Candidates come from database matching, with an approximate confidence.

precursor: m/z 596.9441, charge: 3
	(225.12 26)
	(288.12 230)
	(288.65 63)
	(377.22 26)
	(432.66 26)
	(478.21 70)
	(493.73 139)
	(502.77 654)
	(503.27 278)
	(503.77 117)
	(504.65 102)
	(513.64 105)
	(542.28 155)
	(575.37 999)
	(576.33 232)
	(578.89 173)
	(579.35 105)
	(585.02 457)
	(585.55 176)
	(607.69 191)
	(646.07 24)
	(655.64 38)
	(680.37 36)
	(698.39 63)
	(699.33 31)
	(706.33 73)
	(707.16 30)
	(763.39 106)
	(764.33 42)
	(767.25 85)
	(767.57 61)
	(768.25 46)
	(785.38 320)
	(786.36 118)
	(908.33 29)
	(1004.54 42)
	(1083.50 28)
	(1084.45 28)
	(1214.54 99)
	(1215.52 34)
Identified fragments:
377.22	y3 +TTR
478.21	y4 +T
575.37	y5 +P
288.12	y5^2
706.33	y6 +M
763.39	y7 +G
1004.54	y10 +PGS
502.77	y10^2
225.12	b2 +SH
698.39	b7
785.38	b8 +S
513.64	b11^2 +PGS
1083.50	b12 +G
542.28	b12^2
1214.54	b13 +M
607.69	b13^2
493.73	y10-H2O^2
680.37	b7-H2O
432.66	b9-H2O^2
576.33	y5 13C
699.33	b7 13C
707.16	y6 13C
764.33	y7 13C
786.36	b8 13C
1215.52	b13 13C
Candidate: SHSGELSSPGSGMPTTTR - 99%
Modifications: none | Error: -0.2 ppm

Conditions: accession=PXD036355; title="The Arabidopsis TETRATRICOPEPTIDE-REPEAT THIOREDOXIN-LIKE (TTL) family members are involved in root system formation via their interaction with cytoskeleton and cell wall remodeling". The sample material stems from Arabidopsis thaliana. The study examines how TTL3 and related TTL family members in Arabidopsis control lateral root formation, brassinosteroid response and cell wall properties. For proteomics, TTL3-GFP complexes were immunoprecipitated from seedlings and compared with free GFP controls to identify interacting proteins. Digestion protease: trypsin. Acquisition was done on Orbitrap Fusion. The fragment scans are low resolution (about ±0.5 m/z).